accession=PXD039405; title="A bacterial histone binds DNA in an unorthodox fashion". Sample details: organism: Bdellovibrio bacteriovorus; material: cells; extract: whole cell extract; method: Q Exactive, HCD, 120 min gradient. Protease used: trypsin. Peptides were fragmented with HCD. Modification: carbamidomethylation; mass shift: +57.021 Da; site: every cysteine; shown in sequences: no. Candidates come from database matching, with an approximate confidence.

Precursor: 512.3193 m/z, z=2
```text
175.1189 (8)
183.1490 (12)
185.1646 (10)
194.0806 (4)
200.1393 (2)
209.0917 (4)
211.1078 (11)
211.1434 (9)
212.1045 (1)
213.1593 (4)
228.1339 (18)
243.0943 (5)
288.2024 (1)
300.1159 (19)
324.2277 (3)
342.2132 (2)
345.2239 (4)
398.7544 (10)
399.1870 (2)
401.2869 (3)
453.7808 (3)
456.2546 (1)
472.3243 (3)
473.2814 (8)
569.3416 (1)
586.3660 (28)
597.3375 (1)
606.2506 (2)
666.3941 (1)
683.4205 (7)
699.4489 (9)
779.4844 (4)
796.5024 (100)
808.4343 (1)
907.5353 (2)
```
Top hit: VQPIIQGLR - 0.99
Theoretical neutral mass: 1022.6237 Da; Error: +0.4 ppm; Cleavages seen: 7 of 8; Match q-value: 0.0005; From protein: Membrane protein insertase YidC (yidC, Q6MGL3); Residues: 384-392; Observed mass: 1022.624 Da; Residues whose order the peaks leave open: V1-Q2
Peaks accounted for: y7 796.5024, y5 586.3660, b2 228.1339, int PI-CO 183.1490, b2-NH3 211.1078, y7++ 398.7544, y6 699.4489, int PI 211.1434, y1 175.1189, y4 473.2814, y3 345.2239, int PII 324.2277, y8-NH3 907.5353, a2 200.1393, y5-NH3 569.3416, y4-NH3 456.2546, y2 288.2024